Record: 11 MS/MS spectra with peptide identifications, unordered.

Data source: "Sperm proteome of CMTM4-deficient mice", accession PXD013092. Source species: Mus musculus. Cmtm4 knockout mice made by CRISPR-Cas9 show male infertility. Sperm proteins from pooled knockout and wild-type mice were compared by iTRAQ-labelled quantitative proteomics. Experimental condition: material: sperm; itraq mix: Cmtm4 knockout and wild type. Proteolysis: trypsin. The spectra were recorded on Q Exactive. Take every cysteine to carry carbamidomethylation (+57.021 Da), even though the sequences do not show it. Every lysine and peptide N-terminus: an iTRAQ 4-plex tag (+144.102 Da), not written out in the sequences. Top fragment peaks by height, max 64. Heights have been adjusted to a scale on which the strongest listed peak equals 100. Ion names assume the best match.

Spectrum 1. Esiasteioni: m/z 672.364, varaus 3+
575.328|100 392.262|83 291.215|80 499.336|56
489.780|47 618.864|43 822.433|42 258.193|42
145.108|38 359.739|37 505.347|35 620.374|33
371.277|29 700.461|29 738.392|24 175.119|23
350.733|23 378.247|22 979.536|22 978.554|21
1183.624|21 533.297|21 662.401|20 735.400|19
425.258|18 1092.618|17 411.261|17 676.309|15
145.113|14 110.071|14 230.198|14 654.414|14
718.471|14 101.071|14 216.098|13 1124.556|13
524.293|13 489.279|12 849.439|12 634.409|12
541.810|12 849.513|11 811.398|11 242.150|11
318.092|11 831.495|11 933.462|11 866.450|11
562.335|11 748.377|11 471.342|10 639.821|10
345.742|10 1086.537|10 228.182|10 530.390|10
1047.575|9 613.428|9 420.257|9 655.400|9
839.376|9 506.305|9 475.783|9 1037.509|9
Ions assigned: 291.215 [y1 +K], 392.262 [y2 +T], 505.347 [y3 +I], 620.374 [y4 +D], 735.400 [y5 +D], 822.433 [y6 +S], 530.390 [b2 +KL], 718.471 [b4 +TS], 359.739 [b4²⁺], 849.513 [b5 +M], 425.258 [b5²⁺], 978.554 [b6 +E], 489.780 [b6²⁺], 533.297 [b7²⁺ +S], 933.462 [y7-NH3], 613.428 [b3-H2O], 700.461 [b4-H2O], 350.733 [b4-H2O²⁺], 831.495 [b5-H2O], 1047.575 [b7-H2O], 524.293 [b7-H2O²⁺], 216.098 [int. SQ], 318.092 [int. SDD], 101.071 [imm Q], 145.108 [intact tag]
Peptide: KLTSMESQSDDITK
Confidence in the match: 98%
Measured neutral mass: 2014.070 Da

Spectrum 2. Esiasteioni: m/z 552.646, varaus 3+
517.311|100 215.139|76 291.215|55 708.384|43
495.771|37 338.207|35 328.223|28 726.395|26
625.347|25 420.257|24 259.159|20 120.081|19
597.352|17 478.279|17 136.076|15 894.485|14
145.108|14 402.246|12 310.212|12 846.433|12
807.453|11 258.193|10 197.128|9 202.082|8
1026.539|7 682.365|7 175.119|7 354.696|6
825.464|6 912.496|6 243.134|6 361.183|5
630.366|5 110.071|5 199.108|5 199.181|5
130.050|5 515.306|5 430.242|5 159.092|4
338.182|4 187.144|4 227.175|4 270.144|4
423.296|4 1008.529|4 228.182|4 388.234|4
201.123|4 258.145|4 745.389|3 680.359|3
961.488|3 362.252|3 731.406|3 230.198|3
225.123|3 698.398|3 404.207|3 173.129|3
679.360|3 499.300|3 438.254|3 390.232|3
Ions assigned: 291.215 [y1 +K], 420.257 [y2 +E], 517.311 [y3 +P], 259.159 [y3²⁺], 258.193 [b1 +L], 478.279 [b3 +YG], 625.347 [b4 +F], 726.395 [b5 +T], 825.464 [b6 +V], 912.496 [b7 +S], 1026.539 [b8 +N], 402.246 [y2-H2O], 499.300 [y3-H2O], 708.384 [b5-H2O], 807.453 [b6-H2O], 894.485 [b7-H2O], 1008.529 [b8-H2O], 230.198 [a1], 597.352 [a4], 698.398 [a5], 173.129 [int. TV-CO], 201.123 [int. TV], 202.082 [int. SN], 120.081 [imm F], 136.076 [imm Y], 145.108 [intact tag]
Peptide: LYGFTVSNIPEK
Confidence in the match: 99%
Measured neutral mass: 1654.916 Da

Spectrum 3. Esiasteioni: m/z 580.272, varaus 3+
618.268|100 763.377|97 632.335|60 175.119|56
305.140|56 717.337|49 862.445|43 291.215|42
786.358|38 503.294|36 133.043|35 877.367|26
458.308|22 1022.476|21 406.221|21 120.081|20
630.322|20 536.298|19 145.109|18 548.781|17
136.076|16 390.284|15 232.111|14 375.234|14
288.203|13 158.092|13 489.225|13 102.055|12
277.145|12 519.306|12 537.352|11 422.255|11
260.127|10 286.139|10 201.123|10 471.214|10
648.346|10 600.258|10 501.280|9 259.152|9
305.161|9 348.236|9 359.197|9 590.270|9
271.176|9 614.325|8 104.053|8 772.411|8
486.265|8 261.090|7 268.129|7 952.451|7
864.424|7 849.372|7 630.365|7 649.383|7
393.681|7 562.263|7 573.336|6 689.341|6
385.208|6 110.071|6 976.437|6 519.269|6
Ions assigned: 175.119 [y1 +R], 288.203 [y2 +L], 375.234 [y3 +S], 503.294 [y4 +Q], 632.335 [y5 +E], 763.377 [y6 +M], 862.445 [y7 +V], 1022.476 [y8 +C], 305.140 [b1 +C], 489.225 [b3 +PS], 618.268 [b4 +E], 717.337 [b5 +V], 877.367 [b6 +C], 976.437 [b7 +V], 158.092 [y1-NH3], 271.176 [y2-NH3], 486.265 [y4-NH3], 614.325 [y5-H2O], 471.214 [b3-H2O], 600.258 [b4-H2O], 277.145 [a1], 590.270 [a4], 689.341 [a5], 849.372 [a6], 201.123 [int. SL], 261.090 [int. ME], 102.055 [imm E], 104.053 [imm M], 133.043 [imm C(cam)], 145.109 [intact tag]
Peptide: CPSEVCVMEQSLR
Confidence in the match: 99%
Measured neutral mass: 1737.794 Da

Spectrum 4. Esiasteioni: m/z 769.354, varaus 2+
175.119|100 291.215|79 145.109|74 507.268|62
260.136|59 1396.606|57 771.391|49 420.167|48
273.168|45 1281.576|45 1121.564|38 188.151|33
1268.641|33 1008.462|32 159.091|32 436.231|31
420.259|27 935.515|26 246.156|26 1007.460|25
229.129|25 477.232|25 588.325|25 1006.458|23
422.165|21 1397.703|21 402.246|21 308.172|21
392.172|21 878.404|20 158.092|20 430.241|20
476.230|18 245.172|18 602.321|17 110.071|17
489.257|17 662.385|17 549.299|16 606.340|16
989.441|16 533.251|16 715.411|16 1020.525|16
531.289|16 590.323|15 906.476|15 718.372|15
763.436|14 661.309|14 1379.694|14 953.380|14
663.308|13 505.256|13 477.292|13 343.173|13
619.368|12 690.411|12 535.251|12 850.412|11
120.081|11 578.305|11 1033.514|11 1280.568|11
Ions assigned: 175.119 [y1 +R], 246.156 [y2 +A], 489.257 [y4 +GW], 588.325 [y5 +V], 260.136 [b1 +D], 420.167 [b2 +C], 533.251 [b3 +I], 661.309 [b4 +Q], 158.092 [y1-NH3], 229.129 [y2-NH3], 392.172 [a2], 505.256 [a3], 159.091 [imm W], 145.109 [intact tag]
Peptide: DCIQCEVGWAR
Confidence in the match: 99%
Measured neutral mass: 1536.693 Da

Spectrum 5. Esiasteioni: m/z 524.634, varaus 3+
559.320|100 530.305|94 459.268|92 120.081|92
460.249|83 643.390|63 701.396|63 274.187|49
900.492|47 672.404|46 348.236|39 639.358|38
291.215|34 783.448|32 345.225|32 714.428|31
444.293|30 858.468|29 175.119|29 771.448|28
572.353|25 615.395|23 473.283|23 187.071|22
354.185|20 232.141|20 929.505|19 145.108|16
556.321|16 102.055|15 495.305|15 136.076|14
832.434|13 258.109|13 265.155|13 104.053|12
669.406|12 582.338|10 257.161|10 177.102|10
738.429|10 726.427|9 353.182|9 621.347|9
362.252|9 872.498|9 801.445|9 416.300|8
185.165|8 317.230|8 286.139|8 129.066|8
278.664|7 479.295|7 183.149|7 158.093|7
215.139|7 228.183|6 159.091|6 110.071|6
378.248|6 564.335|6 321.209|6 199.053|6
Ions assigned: 175.119 [y1 +R], 274.187 [y2 +V], 460.249 [y4 +GE], 559.320 [y5 +V], 672.404 [y6 +I], 801.445 [y7 +E], 858.468 [y8 +G], 929.505 [y9 +A], 232.141 [b1 +S], 345.225 [b2 +L], 473.283 [b3 +Q], 530.305 [b4 +G], 643.390 [b5 +L], 714.428 [b6 +A], 771.448 [b7 +G], 900.492 [b8 +E], 158.093 [y1-NH3], 257.161 [y2-NH3], 317.230 [a2], 615.395 [a5], 872.498 [a8], 129.066 [int. AG], 187.071 [int. GE], 258.109 [int. AGE], 286.139 [int. VGE], 102.055 [imm E], 145.108 [intact tag]
Peptide: SLQGLAGEIVGEVR
Confidence in the match: 99%
Measured neutral mass: 1570.880 Da

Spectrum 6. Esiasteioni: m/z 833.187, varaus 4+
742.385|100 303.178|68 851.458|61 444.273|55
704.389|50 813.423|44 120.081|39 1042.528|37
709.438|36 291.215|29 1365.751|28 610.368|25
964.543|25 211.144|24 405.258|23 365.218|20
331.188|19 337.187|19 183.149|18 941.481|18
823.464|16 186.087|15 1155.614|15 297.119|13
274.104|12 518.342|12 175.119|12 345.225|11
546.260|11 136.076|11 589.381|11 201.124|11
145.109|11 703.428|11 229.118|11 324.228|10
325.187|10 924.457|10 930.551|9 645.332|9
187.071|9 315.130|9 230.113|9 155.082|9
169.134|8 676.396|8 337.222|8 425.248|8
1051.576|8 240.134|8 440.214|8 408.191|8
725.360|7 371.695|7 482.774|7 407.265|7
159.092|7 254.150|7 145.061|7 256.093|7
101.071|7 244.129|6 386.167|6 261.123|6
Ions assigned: 175.119 [y1 +R], 303.178 [y2 +Q], 546.260 [y4 +QD], 645.332 [y5 +V], 742.385 [y6 +P], 371.695 [y6²⁺], 813.423 [y7 +A], 941.481 [y8 +Q], 1042.528 [y9 +T], 1155.614 [y10 +L], 1365.751 [y12 +PL], 331.188 [b1 +W], 444.273 [b2 +L], 704.389 [b4 +PY], 851.458 [b5 +F], 964.543 [b6 +L], 1051.576 [b7 +S], 725.360 [y6-NH3], 924.457 [y8-NH3], 676.396 [a4], 823.464 [a5], 145.061 [int. SG], 183.149 [int. LP-CO], 186.087 [int. GQ], 187.071 [int. GE], 201.124 [int. LS], 211.144 [int. LP], 229.118 [int. VE], 230.113 [int. TQ], 244.129 [int. SGV], 256.093 [int. SGE-H2O], 261.123 [int. PY], 274.104 [int. SGE], 297.119 [int. EGQ-H2O], 315.130 [int. EGQ], 324.228 [int. PLL], 325.187 [int. PVQ], 386.167 [int. EGQA], 408.191 [int. PYF], 440.214 [int. PVQD], 101.071 [imm Q], 120.081 [imm F], 136.076 [imm Y], 159.092 [imm W], 145.109 [intact tag]
Peptide: WLPYFLSGESGVVEGQAPLLTQAPVQDQR
Confidence in the match: 99%
Measured neutral mass: 3328.719 Da

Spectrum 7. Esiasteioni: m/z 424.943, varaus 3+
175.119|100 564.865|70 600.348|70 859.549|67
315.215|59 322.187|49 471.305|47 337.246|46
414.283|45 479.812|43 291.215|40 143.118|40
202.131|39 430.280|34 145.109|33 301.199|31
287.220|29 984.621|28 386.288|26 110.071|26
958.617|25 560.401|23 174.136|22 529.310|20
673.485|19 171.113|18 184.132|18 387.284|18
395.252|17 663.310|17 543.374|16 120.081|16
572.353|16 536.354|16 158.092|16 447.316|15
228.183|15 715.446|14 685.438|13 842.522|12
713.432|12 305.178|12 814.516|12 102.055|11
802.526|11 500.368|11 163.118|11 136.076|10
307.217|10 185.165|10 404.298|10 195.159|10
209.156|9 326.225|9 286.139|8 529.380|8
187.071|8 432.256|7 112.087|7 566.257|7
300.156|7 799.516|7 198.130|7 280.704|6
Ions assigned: 175.119 [y1 +R], 447.316 [y2 +K], 560.401 [y3 +I], 280.704 [y3²⁺], 673.485 [y4 +I], 337.246 [y4²⁺], 802.526 [y5 +E], 859.549 [y6 +G], 430.280 [y6²⁺], 958.617 [y7 +V], 479.812 [y7²⁺], 536.354 [y8²⁺ +L], 202.131 [b1 +G], 315.215 [b2 +L], 414.283 [b3 +V], 471.305 [b4 +G], 600.348 [b5 +E], 713.432 [b6 +I], 158.092 [y1-NH3], 543.374 [y3-NH3], 842.522 [y6-NH3], 174.136 [a1], 287.220 [a2], 386.288 [a3], 572.353 [a5], 685.438 [a6], 187.071 [int. GE], 286.139 [int. VGE], 300.156 [int. GEI], 102.055 [imm E], 112.087 [imm R-NH3], 145.109 [intact tag]
Peptide: GLVGEIIKR
Confidence in the match: 90%
Measured neutral mass: 1271.807 Da

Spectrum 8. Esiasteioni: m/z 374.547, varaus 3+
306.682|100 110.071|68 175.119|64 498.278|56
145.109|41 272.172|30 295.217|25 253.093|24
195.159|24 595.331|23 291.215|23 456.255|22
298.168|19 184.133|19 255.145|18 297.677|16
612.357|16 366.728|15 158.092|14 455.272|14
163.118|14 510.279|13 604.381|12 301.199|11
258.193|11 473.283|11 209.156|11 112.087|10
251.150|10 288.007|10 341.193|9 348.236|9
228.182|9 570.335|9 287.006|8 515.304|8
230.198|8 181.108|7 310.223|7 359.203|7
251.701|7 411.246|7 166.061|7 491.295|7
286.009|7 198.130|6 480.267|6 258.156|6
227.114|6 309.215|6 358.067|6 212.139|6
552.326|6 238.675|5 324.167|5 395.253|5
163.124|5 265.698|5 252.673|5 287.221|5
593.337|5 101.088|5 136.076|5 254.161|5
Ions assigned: 175.119 [y1 +R], 272.172 [y2 +P], 515.304 [y4 +SR], 258.156 [y4²⁺], 612.357 [y5 +P], 306.682 [y5²⁺], 258.193 [b1 +L], 395.253 [b2 +H], 198.130 [b2²⁺], 510.279 [b3 +D], 158.092 [y1-NH3], 254.161 [y2-H2O], 255.145 [y2-NH3], 411.246 [y3-NH3], 498.278 [y4-NH3], 595.331 [y5-NH3], 297.677 [y5-H2O²⁺], 298.168 [y5-NH3²⁺], 230.198 [a1], 253.093 [int. HD], 341.193 [int. PSR], 110.071 [imm H], 112.087 [imm R-NH3], 145.109 [intact tag]
Peptide: LHDPSRPR
Confidence in the match: 99%
Measured neutral mass: 1120.619 Da

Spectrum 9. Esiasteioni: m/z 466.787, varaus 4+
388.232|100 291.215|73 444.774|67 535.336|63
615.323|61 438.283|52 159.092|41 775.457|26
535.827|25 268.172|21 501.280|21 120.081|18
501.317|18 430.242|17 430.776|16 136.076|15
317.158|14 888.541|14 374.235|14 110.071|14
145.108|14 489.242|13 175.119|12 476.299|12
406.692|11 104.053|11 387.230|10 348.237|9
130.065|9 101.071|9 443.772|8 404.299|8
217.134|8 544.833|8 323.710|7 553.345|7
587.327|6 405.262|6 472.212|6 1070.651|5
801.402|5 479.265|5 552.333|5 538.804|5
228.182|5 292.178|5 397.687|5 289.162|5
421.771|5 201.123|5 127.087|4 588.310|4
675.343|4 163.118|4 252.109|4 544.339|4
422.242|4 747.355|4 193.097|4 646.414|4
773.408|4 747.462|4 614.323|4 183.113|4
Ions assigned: 291.215 [y1 +K], 438.283 [y2 +F], 535.336 [y3 +P], 268.172 [y3²⁺], 646.414 [b3 +KTQ], 323.710 [b3²⁺], 775.457 [b4 +E], 388.232 [b4²⁺], 888.541 [b5 +I], 444.774 [b5²⁺], 501.317 [b6²⁺ +L], 544.833 [b7²⁺ +S], 1070.651 [b7-H2O], 535.827 [b7-H2O²⁺], 747.462 [a4], 183.113 [int. LS-H2O], 201.123 [int. LS], 101.071 [imm Q], 120.081 [imm F], 145.108 [intact tag]
Peptide: KTQEILSQLPFK
Confidence in the match: 99%
Measured neutral mass: 1863.119 Da

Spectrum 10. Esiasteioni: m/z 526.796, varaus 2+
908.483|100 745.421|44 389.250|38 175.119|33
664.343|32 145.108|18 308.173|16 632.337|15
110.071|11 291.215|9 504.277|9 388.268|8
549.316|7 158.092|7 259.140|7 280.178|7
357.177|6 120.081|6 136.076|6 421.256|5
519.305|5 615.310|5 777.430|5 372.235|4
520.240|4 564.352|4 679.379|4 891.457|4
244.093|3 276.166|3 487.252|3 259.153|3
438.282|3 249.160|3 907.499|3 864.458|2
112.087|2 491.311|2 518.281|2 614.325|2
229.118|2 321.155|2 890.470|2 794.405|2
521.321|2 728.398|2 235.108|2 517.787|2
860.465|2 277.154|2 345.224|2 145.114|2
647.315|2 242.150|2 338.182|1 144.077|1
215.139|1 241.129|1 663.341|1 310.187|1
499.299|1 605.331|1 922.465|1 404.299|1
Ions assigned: 175.119 [y1 +R], 276.166 [y2 +T], 389.250 [y3 +L], 504.277 [y4 +D], 632.337 [y5 +Q], 745.421 [y6 +L], 308.173 [b1 +Y], 421.256 [b2 +L], 549.316 [b3 +Q], 664.343 [b4 +D], 777.430 [b5 +L], 158.092 [y1-NH3], 259.140 [y2-NH3], 487.252 [y4-NH3], 614.325 [y5-H2O], 615.310 [y5-NH3], 728.398 [y6-NH3], 647.315 [b4-NH3], 860.465 [b6-H2O], 280.178 [a1], 521.321 [a3], 517.787 [precursor-H2O²⁺], 518.281 [precursor-NH3²⁺], 215.139 [int. LT], 229.118 [int. DL], 242.150 [int. LQ], 244.093 [int. QD], 357.177 [int. LQD], 112.087 [imm R-NH3], 136.076 [imm Y], 145.108 [intact tag]
Peptide: YLQDLTR
Confidence in the match: 99%
Measured neutral mass: 1051.577 Da

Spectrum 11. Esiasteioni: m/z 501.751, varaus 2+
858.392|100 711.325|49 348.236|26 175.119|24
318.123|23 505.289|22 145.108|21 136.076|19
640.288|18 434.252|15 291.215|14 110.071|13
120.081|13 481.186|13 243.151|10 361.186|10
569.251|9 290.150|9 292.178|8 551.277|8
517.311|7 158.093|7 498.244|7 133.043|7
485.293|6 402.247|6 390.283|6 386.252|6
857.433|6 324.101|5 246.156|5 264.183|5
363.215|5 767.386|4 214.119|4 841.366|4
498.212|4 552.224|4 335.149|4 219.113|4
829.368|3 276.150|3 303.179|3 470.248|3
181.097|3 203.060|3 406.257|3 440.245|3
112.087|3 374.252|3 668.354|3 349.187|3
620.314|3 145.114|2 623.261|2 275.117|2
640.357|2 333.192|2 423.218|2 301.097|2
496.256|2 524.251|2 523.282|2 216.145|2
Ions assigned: 175.119 [y1 +R], 335.149 [y2 +C], 498.212 [y3 +Y], 569.251 [y4 +A], 640.288 [y5 +A], 711.325 [y6 +A], 292.178 [b1 +F], 363.215 [b2 +A], 434.252 [b3 +A], 505.289 [b4 +A], 668.354 [b5 +Y], 158.093 [y1-NH3], 318.123 [y2-NH3], 481.186 [y3-NH3], 552.224 [y4-NH3], 623.261 [y5-NH3], 264.183 [a1], 406.257 [a3], 640.357 [a5], 214.119 [int. AAA], 324.101 [int. YC], 112.087 [imm R-NH3], 120.081 [imm F], 133.043 [imm C(cam)], 136.076 [imm Y], 145.108 [intact tag]
Peptide: FAAAYCR
Confidence in the match: 99%
Measured neutral mass: 1001.487 Da